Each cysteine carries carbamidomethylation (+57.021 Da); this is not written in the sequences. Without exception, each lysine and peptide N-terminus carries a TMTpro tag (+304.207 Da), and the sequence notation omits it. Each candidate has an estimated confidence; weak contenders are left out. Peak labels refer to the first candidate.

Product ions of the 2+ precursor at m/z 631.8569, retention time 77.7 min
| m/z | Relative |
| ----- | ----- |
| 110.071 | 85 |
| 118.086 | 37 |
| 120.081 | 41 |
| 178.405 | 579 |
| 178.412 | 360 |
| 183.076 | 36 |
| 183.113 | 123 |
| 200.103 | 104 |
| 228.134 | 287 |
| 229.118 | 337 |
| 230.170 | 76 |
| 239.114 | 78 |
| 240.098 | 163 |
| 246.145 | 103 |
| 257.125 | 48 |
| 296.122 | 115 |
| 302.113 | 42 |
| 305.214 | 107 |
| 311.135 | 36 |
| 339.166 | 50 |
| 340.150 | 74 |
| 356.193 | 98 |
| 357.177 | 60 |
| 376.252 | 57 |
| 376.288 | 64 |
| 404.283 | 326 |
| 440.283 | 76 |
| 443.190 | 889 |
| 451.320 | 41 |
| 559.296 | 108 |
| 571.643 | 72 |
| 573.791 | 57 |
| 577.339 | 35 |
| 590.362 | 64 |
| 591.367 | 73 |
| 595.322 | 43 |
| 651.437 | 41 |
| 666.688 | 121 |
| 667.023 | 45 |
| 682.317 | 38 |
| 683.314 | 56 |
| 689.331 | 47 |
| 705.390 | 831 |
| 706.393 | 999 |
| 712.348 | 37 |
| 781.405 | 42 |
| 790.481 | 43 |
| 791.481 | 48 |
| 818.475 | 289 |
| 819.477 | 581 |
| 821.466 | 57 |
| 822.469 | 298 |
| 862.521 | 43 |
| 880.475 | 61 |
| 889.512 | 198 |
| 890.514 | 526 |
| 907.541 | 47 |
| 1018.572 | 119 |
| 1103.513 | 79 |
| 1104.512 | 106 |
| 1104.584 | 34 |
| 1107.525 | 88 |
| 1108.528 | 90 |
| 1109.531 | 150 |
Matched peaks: {"y1": 118.086, "y2": 246.145, "b1": 404.283, "b2": 590.362, "b3": 705.390, "b4": 818.475, "b5": 889.512, "y2-H2O": 228.134, "y2-NH3": 229.118, "y3-H2O": 356.193, "y3-NH3": 357.177, "a1": 376.288, "a4": 790.481, "cleaved tag": 305.214}
Shortlist:
1) VWDLAQQV (almost certain)
Mods: only the fixed ones
Molecular formula: C52[13C]7H92N12[15N]2O16
Calculated monoisotopic mass: 1261.6991 Da
Precursor error: +0.1 ppm
Explained intensity: 28%
Bonds covered: 7 of 7
Protein: Methylosome protein WDR77 (WDR77, Q9BQA1)
Residues: 151-158
Observed mass: 1261.699 Da
Cleavage: one end was not made by the enzyme
Residues the ladder does not order: none

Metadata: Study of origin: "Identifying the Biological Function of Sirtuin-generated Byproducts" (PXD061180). Species: Homo sapiens. Experimental condition: strain: HCT116; material: cell lysate; extract: soluble fraction after 48-58 °C heat gradient; multiplexed treatments: water control, O-acetyl-ADP-ribose, ADP-ribose, nicotinamide, NAD, AMP (1 mM each). Cleavage enzyme: trypsin. Instrument = Orbitrap Fusion Lumos; fragmentation = HCD.